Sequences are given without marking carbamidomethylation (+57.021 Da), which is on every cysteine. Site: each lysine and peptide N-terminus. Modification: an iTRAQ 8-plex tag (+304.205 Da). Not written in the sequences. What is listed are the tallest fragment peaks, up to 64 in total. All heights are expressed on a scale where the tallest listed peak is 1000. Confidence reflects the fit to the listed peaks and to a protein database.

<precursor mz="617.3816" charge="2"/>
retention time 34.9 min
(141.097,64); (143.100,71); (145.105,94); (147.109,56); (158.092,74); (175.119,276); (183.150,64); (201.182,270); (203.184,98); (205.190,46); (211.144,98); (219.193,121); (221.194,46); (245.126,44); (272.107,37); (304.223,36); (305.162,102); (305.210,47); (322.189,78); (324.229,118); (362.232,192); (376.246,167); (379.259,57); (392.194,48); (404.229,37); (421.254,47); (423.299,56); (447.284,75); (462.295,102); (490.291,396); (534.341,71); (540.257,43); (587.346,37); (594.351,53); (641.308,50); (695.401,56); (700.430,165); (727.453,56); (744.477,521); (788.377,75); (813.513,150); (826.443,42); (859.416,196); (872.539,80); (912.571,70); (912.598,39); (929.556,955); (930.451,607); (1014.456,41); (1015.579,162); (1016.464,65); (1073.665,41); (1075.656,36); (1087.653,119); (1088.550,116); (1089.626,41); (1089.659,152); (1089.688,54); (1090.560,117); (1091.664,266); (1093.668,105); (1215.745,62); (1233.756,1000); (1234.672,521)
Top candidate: GQPLLVFR
Confidence in the match: secure
Chemical formula: C51[13C]7H96N15[15N]O13; Monoisotopic mass: 1232.7548 Da; Mass error: -5.0 ppm; Explained intensity: 40%; Bonds covered: 7 of 7; Source protein: D-3-phosphoglycerate dehydrogenase (Phgdh, Q61753); Location: 462-469; Observed mass: 1232.749 Da; Order not shown by the fragments: none
What each peak is:
(141.097,64) none; (143.100,71) none; (145.105,94) none; (147.109,56) none; (158.092,74) y1-NH3; (175.119,276) y1; (183.150,64) none; (201.182,270) none; (203.184,98) none; (205.190,46) none; (211.144,98) none; (219.193,121) none; (221.194,46) none; (245.126,44) none; (272.107,37) none; (304.223,36) none; (305.162,102) y2-NH3; (305.210,47) cleaved tag; (322.189,78) y2; (324.229,118) int PLL; (362.232,192) b1; (376.246,167) none; (379.259,57) none; (392.194,48) none; (404.229,37) y3-NH3; (421.254,47) y3; (423.299,56) int PLLV; (447.284,75) none; (462.295,102) a2; (490.291,396) b2; (534.341,71) y4; (540.257,43) none; (587.346,37) b3; (594.351,53) none; (641.308,50) none; (695.401,56) none; (700.430,165) b4; (727.453,56) y6-NH3; (744.477,521) y6; (788.377,75) none; (813.513,150) b5; (826.443,42) none; (859.416,196) none; (872.539,80) y7; (912.571,70) b6; (912.598,39) none; (929.556,955) none; (930.451,607) none; (1014.456,41) none; (1015.579,162) none; (1016.464,65) none; (1073.665,41) none; (1075.656,36) none; (1087.653,119) none; (1088.550,116) none; (1089.626,41) none; (1089.659,152) none; (1089.688,54) none; (1090.560,117) none; (1091.664,266) none; (1093.668,105) none; (1215.745,62) none; (1233.756,1000) precursor; (1234.672,521) none

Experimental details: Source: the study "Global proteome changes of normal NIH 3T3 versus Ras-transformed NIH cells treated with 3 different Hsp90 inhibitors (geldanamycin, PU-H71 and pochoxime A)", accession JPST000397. The biological source of the sample is Mus musculus. Recorded for this sample: material: cultured fibroblast cells; time: 24 h treatment; medium: DMEM with 10% fetal bovine serum; mixed in run: normal NIH-3T3 and Ras-transformed NIH-3T3 cells treated with vehicle (DMSO), geldanamycin, PU-H71 or pochoxime A. Digestion protease: trypsin. Acquisition instrument: TripleTOF 5600.